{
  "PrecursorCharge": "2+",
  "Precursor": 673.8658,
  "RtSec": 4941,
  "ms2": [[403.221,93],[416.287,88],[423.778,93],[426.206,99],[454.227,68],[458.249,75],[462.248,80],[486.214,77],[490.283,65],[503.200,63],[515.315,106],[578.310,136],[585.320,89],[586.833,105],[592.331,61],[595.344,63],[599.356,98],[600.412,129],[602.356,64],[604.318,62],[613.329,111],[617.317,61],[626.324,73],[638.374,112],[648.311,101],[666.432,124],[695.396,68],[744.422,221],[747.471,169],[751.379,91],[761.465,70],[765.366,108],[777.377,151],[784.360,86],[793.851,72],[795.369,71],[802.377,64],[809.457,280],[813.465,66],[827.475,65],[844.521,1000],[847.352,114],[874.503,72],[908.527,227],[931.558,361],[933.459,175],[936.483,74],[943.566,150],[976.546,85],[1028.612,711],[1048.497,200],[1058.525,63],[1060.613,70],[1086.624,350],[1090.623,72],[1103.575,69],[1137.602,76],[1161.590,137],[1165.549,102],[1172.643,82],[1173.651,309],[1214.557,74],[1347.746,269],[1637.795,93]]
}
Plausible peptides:
1. SSSGPSPFALAVVK	high
Modified residues: none | Formula: C61H99N15O19 | Theoretical neutral mass: 1345.7242 Da | Precursor mass error: -5.3 ppm | Matched intensity: 35% | Cleavages seen: 7 of 13 | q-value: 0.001 | Protein match: Cordon-bleu protein-like 1 (COBLL1, Q53SF7) | Protein positions: 981-994 | Taxon: Homo sapiens | Termini: one end was not made by the enzyme | Stretches of unproven order: S3-G4, A9-L10, A11-K14
What each peak is: 416.287 -> y4, 503.200 -> b6, 578.310 -> y12-17^2, 586.833 -> y12^2, 599.356 -> int PFALAV, 600.412 -> y6, 613.329 -> int PSPFAL, 747.471 -> y7, 844.521 -> y8, 931.558 -> y9, 1028.612 -> y10, 1172.643 -> y12

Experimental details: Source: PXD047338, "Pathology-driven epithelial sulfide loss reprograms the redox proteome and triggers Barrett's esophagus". The origin of the sample is Homo sapiens. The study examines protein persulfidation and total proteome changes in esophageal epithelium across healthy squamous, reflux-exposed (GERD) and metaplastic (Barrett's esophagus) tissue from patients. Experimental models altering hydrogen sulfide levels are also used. Sample details: material: esophageal biopsy. For digestion, trypsin was used. Data acquired on timsTOF Pro 2.